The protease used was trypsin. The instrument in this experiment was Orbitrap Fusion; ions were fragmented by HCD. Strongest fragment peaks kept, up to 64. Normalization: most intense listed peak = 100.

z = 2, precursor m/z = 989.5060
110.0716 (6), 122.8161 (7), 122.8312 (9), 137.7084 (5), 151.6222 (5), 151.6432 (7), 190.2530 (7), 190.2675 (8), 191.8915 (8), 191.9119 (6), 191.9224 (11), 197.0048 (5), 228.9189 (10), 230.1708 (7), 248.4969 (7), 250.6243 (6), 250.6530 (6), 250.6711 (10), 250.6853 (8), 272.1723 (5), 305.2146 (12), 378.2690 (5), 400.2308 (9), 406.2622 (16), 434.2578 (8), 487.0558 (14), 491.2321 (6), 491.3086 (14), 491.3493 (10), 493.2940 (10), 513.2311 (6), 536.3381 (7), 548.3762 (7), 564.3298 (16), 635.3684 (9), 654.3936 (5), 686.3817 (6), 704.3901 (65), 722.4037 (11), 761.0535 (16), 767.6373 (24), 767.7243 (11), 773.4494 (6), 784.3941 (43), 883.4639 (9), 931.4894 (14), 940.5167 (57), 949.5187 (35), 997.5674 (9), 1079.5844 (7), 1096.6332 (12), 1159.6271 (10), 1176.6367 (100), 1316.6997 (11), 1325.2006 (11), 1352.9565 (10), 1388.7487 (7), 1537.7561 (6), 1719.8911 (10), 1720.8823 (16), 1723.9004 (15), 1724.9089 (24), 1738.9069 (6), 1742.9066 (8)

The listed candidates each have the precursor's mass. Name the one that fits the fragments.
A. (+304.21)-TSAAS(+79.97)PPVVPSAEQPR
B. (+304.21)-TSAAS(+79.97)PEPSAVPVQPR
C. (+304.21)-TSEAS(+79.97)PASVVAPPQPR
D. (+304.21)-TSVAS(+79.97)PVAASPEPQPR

Option A. b and y ion matches: 10 for A, 8 for B, 4 for C and 4 for D.

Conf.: firm
Matched peaks:
  1176.6367 y11
  704.3901 b5-H3PO4
  940.5167 precursor-H3PO4++
  784.3941 y7
  564.3298 b3
  406.2622 b1
  1096.6332 b9-H3PO4
  305.2146 intact tag
  1316.6997 y13-H3PO4
  493.2940 b2
  883.4639 y8
  997.5674 b8-H3PO4
  635.3684 b4
  400.2308 y3
  536.3381 a3
  1079.5844 y10
  513.2311 PSAEQ internal
  378.2690 a1
  272.1723 y2